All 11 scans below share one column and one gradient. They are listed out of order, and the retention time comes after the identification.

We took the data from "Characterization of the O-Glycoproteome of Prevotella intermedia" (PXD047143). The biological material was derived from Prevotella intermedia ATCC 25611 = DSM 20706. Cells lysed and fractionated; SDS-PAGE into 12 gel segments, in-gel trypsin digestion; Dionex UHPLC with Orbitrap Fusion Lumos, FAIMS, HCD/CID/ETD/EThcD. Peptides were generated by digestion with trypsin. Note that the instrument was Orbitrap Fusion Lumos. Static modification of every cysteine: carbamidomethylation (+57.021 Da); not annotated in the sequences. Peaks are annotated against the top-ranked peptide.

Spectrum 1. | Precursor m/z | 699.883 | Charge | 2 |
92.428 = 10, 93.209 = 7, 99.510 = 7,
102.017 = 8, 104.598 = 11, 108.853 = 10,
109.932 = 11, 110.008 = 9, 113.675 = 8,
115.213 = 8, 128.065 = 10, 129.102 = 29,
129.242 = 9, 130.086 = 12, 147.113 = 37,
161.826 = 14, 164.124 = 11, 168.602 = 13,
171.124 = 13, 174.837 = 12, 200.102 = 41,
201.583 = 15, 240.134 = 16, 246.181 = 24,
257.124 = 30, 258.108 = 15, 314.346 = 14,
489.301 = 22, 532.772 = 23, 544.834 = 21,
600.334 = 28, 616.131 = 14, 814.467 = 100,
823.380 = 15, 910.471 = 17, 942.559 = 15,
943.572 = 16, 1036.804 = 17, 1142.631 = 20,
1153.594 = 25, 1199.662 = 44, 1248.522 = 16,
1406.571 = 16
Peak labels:
y(1) 147.113
y(2) 246.181
y(5) 489.301
y(8) 814.467
y(9) 942.559
y(11) 1142.631
y(12) 1199.662
y(12)^2 600.334
b(2) 200.102
b(3) 257.124
b(9) 910.471
b(12) 1153.594
y(1)-18 129.102
y(1)-17 130.086
b(11)-18^2 532.772
internal-GAE 258.108
Proposed peptide: AQGAEKPIDTAAVK
Reliability: confident, 99%
tR = 21.2 min

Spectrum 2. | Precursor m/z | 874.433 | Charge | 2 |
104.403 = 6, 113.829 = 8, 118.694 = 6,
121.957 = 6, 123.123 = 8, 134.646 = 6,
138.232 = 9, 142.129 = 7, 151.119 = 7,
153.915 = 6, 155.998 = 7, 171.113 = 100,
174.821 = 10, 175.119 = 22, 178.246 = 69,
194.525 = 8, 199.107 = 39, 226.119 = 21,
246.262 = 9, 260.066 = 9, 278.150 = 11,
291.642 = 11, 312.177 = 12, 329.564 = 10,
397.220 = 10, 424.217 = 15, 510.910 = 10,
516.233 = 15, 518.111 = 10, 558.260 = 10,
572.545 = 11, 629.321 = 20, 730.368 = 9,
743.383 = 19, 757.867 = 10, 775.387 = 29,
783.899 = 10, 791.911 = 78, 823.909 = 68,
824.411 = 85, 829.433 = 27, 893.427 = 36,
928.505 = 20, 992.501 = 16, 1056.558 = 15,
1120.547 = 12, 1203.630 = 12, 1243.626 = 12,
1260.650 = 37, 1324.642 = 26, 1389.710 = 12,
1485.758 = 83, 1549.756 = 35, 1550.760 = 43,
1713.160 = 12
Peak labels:
y(1) 175.119
y(2) 312.177
y(4) 516.233
y(5) 629.321
y(6) 730.368
y(7) 893.427
y(8) 992.501
y(9) 1120.547
y(11) 1324.642
y(13) 1549.756
y(13)^2 775.387
y(14)^2 823.909
b(2) 199.107
b(4) 424.217
y(7)-64 829.433
y(8)-64 928.505
y(9)-64 1056.558
y(10)-64 1203.630
y(11)-64 1260.650
y(13)-64 1485.758
y(13)-64^2 743.383
y(14)-64^2 791.911
b(3)-18 278.150
a(2) 171.113
y(14)^2 M+1 824.411
y(13) M+1 1550.760
Proposed peptide: TPPQGFQVYTLGM[+15.9949]HR
Reliability: confident, 99%
tR = 32.8 min

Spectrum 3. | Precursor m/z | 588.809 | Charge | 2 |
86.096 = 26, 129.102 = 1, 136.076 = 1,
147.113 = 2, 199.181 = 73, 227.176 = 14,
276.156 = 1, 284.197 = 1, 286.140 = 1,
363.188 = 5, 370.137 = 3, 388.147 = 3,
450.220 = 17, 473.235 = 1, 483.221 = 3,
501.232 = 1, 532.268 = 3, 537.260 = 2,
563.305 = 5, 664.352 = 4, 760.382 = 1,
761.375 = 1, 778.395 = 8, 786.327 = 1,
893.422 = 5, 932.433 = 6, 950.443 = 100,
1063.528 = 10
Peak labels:
y(1) 147.113
y(2) 276.156
y(3) 363.188
y(4) 450.220
y(5) 563.305
y(6) 664.352
y(7) 778.395
y(8) 893.422
y(9) 950.443
y(10) 1063.528
y(10)^2 532.268
b(2) 227.176
b(3) 284.197
y(1)-18 129.102
y(7)-18 760.382
y(7)-17 761.375
y(9)-18 932.433
a(2) 199.181
internal-IGD 286.140
internal-GDNT 388.147
immonium L/I 86.096
Proposed peptide: LIGDNTISSEK
Reliability: confident, 99%
tR = 26.2 min

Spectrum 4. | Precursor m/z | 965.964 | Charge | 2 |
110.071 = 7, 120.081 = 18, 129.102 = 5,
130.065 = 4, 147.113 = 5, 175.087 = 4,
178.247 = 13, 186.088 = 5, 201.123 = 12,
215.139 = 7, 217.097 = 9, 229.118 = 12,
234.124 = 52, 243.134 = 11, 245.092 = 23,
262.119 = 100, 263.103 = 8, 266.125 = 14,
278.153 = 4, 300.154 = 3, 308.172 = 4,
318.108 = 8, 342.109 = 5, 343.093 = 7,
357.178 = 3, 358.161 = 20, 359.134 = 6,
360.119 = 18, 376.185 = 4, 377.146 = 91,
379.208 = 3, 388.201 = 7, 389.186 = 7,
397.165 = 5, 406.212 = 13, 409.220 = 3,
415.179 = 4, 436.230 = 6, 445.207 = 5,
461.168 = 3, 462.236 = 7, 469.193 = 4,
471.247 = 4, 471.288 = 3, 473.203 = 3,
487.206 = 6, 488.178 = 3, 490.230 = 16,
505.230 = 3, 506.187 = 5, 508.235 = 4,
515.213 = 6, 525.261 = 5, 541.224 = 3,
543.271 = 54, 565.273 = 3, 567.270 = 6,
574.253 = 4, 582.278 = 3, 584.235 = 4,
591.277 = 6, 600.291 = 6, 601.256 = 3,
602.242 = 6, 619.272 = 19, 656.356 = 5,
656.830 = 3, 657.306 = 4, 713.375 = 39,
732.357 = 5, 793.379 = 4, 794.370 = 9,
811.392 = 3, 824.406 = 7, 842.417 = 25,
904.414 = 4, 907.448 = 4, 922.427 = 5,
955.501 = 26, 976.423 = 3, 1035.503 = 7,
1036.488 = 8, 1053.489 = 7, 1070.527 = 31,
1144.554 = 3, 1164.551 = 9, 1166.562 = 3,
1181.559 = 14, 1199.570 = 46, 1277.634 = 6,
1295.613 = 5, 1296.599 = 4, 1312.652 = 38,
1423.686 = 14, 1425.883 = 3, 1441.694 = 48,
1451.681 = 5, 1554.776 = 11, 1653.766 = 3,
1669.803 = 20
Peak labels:
y(1) 147.113
y(2) 278.153
y(3) 406.212
y(4) 543.271
y(5) 656.356
y(6) 713.375
y(7) 842.417
y(8) 955.501
y(9) 1070.527
y(10) 1199.570
y(10)^2 600.291
y(11) 1312.652
y(11)^2 656.830
y(12) 1441.694
y(13) 1554.776
y(14) 1669.803
b(2) 262.119
b(3) 377.146
b(4) 490.230
b(5) 619.272
b(6) 732.357
b(8) 976.423
b(14) 1653.766
y(1)-18 129.102
y(3)-18 388.201
y(3)-17 389.186
y(4)-18 525.261
y(7)-18 824.406
y(10)-18 1181.559
y(10)-18^2 591.277
y(12)-18 1423.686
b(2)-17 245.092
b(3)-18 359.134
b(3)-17 360.119
b(4)-17 473.203
b(5)-18 601.256
b(5)-17 602.242
a(2) 234.124
a(4) 462.236
internal-DI-28 201.123
internal-IE-28 215.139
internal-DI 229.118
internal-IE 243.134
internal-FD 263.103
internal-HQ 266.125
internal-IEG 300.154
internal-GLH 308.172
internal-DIE 358.161
internal-FDI 376.185
internal-LHQ 379.208
internal-HQM 397.165
internal-DIEG 415.179
internal-GLHQ 436.230
internal-DIEI 471.247
internal-EIED 487.206
internal-FDIE 505.230
immonium H 110.071
immonium F 120.081
Proposed peptide: NFDIEIEDIEGLHQMK
Reliability: confident, 99%
tR = 45.1 min

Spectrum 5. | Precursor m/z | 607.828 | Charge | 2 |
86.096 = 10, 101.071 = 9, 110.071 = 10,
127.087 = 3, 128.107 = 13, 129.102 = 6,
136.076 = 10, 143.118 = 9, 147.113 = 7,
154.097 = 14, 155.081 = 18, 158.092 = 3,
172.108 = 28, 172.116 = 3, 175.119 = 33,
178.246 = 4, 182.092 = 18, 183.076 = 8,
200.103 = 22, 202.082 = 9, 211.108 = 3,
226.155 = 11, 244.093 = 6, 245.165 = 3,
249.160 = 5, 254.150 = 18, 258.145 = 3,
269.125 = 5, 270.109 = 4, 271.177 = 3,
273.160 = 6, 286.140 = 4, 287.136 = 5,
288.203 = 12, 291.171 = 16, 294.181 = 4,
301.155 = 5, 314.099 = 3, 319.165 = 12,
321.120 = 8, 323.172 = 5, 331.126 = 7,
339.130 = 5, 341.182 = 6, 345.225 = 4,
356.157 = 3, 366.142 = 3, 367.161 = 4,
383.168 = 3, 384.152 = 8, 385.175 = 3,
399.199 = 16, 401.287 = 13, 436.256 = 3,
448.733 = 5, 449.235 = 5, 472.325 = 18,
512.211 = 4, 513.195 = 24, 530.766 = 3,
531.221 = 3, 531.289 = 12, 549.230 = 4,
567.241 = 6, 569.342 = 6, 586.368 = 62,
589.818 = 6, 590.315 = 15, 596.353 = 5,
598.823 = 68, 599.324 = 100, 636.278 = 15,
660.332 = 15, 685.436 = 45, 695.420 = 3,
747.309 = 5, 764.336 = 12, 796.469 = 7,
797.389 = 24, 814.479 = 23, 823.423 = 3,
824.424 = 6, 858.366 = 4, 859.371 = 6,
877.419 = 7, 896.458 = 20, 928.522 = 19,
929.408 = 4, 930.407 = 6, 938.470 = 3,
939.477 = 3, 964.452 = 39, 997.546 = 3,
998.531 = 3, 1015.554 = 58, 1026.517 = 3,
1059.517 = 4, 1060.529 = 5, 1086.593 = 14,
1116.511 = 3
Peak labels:
y(1) 175.119
y(2) 288.203
y(3) 401.287
y(4) 472.325
y(5) 586.368
y(6) 685.436
y(7) 814.479
y(8) 928.522
y(9) 1015.554
y(10) 1086.593
b(2) 200.103
b(3) 287.136
y(1)-17 158.092
y(2)-17 271.177
y(5)-17 569.342
y(7)-18 796.469
y(9)-18 997.546
y(9)-17 998.531
b(2)-18 182.092
b(2)-17 183.076
b(3)-18 269.125
b(3)-17 270.109
b(4)-18 383.168
b(4)-17 384.152
b(5)-18 512.211
b(5)-17 513.195
a(1) 101.071
a(2) 172.108
parent-18^2 598.823
internal-SN 202.082
internal-NE 244.093
internal-SNE 331.126
immonium L/I 86.096
parent-18^2 M+1 599.324
Proposed peptide: QASNEVNALIR
Reliability: confident, 99%
tR = 30.0 min

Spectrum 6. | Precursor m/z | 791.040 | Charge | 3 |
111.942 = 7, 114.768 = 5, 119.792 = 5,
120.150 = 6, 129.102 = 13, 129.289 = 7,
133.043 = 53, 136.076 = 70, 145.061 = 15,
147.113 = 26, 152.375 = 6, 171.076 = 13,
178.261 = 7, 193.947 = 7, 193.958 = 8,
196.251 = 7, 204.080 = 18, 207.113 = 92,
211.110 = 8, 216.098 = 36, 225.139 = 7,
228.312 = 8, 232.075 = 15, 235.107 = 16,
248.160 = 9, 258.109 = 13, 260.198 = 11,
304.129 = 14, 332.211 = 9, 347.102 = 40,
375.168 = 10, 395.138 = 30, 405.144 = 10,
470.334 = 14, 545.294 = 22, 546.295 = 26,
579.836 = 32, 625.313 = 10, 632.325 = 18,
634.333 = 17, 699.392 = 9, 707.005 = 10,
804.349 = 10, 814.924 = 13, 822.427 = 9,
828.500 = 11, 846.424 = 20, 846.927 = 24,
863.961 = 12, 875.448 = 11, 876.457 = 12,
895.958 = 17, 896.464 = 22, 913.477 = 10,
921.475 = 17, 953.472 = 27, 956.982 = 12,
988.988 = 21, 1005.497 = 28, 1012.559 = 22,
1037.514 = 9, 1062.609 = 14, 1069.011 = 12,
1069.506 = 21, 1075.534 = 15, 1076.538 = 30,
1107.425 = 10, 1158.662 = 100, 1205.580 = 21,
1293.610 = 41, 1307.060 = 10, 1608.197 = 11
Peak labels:
y(1) 147.113
y(2) 260.198
y(4) 470.334
y(10) 1158.662
y(10)^2 579.836
y(14)^2 846.424
y(15)^2 895.958
y(16)^2 953.472
y(17)^2 988.988
y(18)^2 1069.011
b(2) 235.107
b(3) 395.138
y(1)-18 129.102
y(15)-64^2 863.961
y(16)-64^2 921.475
a(2) 207.113
internal-CAD 347.102
internal-M[+15.9949]EQ 405.144
immonium C(cam) 133.043
immonium Y 136.076
y(14)^2 M+1 846.927
y(15)^2 M+1 896.464
y(18)^2 M+1 1069.506
Proposed peptide: AYCADVM[+15.9949]EQEPPHKDNPLLK
Reliability: confident, 99%
tR = 27.3 min

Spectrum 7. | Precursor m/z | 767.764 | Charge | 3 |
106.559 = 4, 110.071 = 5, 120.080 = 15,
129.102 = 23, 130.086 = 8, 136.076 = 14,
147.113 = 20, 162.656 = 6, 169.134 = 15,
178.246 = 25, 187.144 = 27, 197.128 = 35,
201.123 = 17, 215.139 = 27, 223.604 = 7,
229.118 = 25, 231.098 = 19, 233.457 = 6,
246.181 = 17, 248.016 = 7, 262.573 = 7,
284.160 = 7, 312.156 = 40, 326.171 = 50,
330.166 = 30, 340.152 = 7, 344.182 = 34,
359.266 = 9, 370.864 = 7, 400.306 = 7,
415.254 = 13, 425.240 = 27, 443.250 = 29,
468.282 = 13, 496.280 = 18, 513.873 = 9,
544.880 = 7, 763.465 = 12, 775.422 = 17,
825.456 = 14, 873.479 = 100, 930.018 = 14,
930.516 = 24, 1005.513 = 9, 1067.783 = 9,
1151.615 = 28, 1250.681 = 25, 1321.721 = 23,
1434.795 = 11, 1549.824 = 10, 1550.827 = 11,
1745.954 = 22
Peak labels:
y(1) 147.113
y(2) 246.181
y(3) 359.266
y(6) 763.465
y(9) 1151.615
y(10) 1250.681
y(11) 1321.721
y(12) 1434.795
y(13) 1549.824
y(13)^2 775.422
y(15) 1745.954
y(15)^2 873.479
y(16)^2 930.018
b(2) 215.139
b(3) 344.182
b(4) 443.250
y(1)-18 129.102
y(1)-17 130.086
b(2)-18 197.128
b(3)-18 326.171
b(4)-18 425.240
a(2) 187.144
a(4) 415.254
internal-EV-28 201.123
internal-EV 229.118
internal-TE 231.098
internal-PVD 312.156
internal-TEV 330.166
internal-PVDLA 496.280
immonium F 120.080
y(16)^2 M+1 930.516
y(13) M+1 1550.827
Proposed peptide: ITEVIPVDLAVEQMKEFIVK
Reliability: confident, 99%
tR = 56.7 min

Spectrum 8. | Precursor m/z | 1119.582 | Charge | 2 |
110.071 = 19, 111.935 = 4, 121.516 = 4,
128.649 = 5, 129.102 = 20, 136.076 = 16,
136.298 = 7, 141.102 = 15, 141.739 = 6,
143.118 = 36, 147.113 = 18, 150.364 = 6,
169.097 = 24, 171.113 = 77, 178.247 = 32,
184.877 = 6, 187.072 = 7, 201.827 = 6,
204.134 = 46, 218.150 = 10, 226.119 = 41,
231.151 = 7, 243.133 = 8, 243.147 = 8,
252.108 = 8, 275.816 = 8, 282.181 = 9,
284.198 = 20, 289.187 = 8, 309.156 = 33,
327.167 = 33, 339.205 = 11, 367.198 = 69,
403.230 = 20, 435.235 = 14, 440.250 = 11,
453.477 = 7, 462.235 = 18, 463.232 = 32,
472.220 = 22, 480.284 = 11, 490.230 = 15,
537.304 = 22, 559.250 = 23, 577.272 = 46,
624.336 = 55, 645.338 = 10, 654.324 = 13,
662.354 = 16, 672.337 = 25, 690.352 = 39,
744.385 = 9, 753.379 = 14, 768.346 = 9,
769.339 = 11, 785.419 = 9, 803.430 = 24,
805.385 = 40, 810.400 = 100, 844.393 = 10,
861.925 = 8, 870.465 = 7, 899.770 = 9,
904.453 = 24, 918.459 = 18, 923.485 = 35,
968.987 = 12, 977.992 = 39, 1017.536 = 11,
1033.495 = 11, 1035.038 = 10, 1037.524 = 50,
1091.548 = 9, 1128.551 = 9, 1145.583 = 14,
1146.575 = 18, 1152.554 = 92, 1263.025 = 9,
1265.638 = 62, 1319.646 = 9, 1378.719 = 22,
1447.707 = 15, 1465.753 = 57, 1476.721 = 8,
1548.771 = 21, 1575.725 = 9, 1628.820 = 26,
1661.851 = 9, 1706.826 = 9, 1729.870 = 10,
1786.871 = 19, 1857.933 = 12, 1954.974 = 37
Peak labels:
y(1) 147.113
y(2) 204.134
y(3) 367.198
y(4) 480.284
y(5) 537.304
y(6) 624.336
y(7) 753.379
y(8) 810.400
y(9) 923.485
y(10) 1037.524
y(11) 1152.554
y(12) 1265.638
y(13) 1378.719
y(14) 1465.753
y(15) 1628.820
y(16) 1729.870
y(18) 1857.933
y(19) 1954.974
y(19)^2 977.992
b(2) 171.113
b(3) 284.198
y(1)-18 129.102
y(19)-18^2 968.987
a(2) 143.118
internal-PA-28 141.102
internal-PA 169.097
internal-GE 187.072
internal-PAG 226.119
internal-LPA 282.181
internal-PAGT 327.167
internal-LPAG 339.205
internal-PAGTY 490.230
immonium Y 136.076
Proposed peptide: AVLPAGTYSLIDNIGESGIYGK
Reliability: confident, 99%
tR = 51.4 min

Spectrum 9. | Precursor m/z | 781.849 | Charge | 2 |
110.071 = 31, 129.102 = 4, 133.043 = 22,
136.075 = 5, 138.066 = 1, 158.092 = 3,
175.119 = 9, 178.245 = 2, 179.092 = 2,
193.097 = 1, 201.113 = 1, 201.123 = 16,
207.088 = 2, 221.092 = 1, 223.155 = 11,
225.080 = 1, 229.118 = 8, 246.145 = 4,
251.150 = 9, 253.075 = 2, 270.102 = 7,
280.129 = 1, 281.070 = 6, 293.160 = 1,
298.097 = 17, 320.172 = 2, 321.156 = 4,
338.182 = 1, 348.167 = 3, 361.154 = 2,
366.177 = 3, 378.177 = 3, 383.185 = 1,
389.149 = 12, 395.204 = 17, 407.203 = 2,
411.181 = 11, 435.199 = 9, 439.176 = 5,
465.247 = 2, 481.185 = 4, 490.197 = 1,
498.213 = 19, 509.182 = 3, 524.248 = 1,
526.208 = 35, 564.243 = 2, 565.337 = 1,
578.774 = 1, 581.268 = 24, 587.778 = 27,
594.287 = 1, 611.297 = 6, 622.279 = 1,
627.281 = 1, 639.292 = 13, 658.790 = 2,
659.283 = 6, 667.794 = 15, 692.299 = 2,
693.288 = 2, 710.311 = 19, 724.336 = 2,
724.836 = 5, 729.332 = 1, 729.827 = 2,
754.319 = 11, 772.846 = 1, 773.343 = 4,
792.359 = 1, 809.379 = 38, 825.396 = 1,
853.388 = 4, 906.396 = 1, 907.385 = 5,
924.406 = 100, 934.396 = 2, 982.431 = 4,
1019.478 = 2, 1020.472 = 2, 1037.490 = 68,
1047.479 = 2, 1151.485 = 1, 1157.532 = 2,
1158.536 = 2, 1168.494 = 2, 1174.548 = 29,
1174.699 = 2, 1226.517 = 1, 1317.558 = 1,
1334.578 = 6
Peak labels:
y(1) 175.119
y(2) 338.182
y(3) 395.204
y(4) 524.248
y(5) 581.268
y(6) 710.311
y(7) 809.379
y(8) 924.406
y(9) 1037.490
y(10) 1174.548
y(10)^2 587.778
y(11) 1334.578
y(11)^2 667.794
y(12)^2 724.336
b(2) 229.118
b(3) 389.149
b(4) 526.208
b(5) 639.292
b(6) 754.319
b(7) 853.388
b(8) 982.431
b(10) 1168.494
y(1)-17 158.092
y(2)-18 320.172
y(2)-17 321.156
y(3)-17 378.177
y(5)-17 564.243
y(6)-18 692.299
y(6)-17 693.288
y(7)-17 792.359
y(8)-18 906.396
y(8)-17 907.385
y(9)-18 1019.478
y(9)-17 1020.472
y(10)-17 1157.532
y(10)-18^2 578.774
y(11)-17 1317.558
y(11)-18^2 658.790
y(11)-17^2 659.283
a(2) 201.123
a(3) 361.154
a(4) 498.213
a(5) 611.297
a(7) 825.396
parent-18^2 772.846
parent-17^2 773.343
internal-GY-28 193.097
internal-GY 221.092
internal-HI-28 223.155
internal-HI 251.150
internal-CH-28 270.102
internal-CH 298.097
internal-HID 366.177
internal-LCH 411.181
internal-HIDV 465.247
immonium H 110.071
immonium C(cam) 133.043
immonium Y 136.075
y(10)-17 M+1 1158.536
Proposed peptide: DLCHIDVEGEGYR
Reliability: confident, 99%
tR = 32.4 min

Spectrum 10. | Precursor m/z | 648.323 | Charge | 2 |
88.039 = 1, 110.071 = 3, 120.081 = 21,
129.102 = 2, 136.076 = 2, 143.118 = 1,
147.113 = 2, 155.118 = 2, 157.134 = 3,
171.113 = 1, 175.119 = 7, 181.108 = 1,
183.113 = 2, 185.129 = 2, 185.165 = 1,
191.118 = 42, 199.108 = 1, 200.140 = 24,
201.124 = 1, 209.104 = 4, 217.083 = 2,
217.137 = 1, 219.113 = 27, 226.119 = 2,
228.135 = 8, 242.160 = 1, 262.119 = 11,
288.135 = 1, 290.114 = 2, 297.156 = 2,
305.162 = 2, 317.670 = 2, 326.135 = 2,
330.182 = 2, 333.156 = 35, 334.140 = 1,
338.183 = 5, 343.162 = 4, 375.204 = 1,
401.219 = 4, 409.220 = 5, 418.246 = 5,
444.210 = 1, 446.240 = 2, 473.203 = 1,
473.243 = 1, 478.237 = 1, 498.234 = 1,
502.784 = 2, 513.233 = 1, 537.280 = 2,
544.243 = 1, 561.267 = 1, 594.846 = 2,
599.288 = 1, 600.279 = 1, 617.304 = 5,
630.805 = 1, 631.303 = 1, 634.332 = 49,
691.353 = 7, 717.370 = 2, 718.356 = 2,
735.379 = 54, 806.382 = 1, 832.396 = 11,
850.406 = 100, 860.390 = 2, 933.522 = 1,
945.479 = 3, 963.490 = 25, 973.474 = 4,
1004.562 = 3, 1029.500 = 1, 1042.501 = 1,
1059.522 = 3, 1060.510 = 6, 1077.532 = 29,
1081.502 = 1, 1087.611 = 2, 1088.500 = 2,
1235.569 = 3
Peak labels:
y(1) 175.119
y(2) 338.183
y(3) 409.220
y(4) 537.280
y(5) 634.332
y(5)^2 317.670
y(6) 735.379
y(7) 850.406
y(8) 963.490
y(9) 1077.532
b(2) 219.113
b(3) 333.156
b(4) 446.240
b(5) 561.267
y(5)-17 617.304
y(6)-18 717.370
y(6)-17 718.356
y(7)-18 832.396
y(8)-18 945.479
y(8)-18^2 473.243
y(9)-18 1059.522
y(9)-17 1060.510
b(5)-17 544.243
a(2) 191.118
a(3) 305.162
a(4) 418.246
internal-TP-28 171.113
internal-TP 199.108
internal-NI-28 200.140
internal-DT 217.083
internal-PQ 226.119
internal-NI 228.135
internal-FN 262.119
internal-PQA 297.156
internal-NID 343.162
internal-FNI 375.204
internal-NIDT 444.210
immonium D 88.039
immonium F 120.081
immonium Y 136.076
Proposed peptide: AFNIDTPQAYR
Reliability: confident, 99%
tR = 33.7 min

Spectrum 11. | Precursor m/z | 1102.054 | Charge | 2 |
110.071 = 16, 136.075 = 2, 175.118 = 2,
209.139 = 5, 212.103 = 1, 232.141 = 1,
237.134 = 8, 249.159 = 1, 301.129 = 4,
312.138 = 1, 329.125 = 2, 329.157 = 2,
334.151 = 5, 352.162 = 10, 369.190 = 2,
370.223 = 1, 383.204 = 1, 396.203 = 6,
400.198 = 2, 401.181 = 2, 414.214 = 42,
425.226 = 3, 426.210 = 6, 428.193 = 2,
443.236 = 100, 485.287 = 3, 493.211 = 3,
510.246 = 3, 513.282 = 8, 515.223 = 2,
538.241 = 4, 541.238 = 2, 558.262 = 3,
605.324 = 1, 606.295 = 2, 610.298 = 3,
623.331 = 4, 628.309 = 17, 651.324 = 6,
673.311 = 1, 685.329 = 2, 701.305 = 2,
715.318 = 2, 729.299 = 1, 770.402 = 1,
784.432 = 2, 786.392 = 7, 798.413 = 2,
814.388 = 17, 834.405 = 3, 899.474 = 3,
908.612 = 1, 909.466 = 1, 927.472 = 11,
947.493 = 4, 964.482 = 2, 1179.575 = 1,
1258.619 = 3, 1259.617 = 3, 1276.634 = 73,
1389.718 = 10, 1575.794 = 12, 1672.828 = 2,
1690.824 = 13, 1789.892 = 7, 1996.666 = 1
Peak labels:
y(1) 175.118
y(2) 232.141
y(4) 443.236
y(5) 558.262
y(7) 784.432
y(8) 947.493
y(10) 1179.575
y(11) 1276.634
y(12) 1389.718
y(13) 1575.794
y(14) 1690.824
y(15) 1789.892
b(3) 414.214
b(4) 513.282
b(5) 628.309
b(6) 814.388
b(7) 927.472
y(3)-17 329.157
y(4)-18 425.226
y(4)-17 426.210
y(5)-17 541.238
y(11)-18 1258.619
y(11)-17 1259.617
y(14)-18 1672.828
b(3)-18 396.203
b(5)-18 610.298
b(7)-18 909.466
a(2) 249.159
a(4) 485.287
a(6) 786.392
a(7) 899.474
internal-HV-28 209.139
internal-PN 212.103
internal-HV 237.134
internal-YH 301.129
internal-HVD 352.162
internal-YHV 400.198
internal-VDW 401.181
internal-PTMY 493.211
internal-YHVD 515.223
internal-HVDW 538.241
internal-PTMYL 606.295
immonium H 110.071
immonium Y 136.075
Proposed peptide: LYHVDWIPTMYLIDPNGR
Reliability: confident, 99%
tR = 52.4 min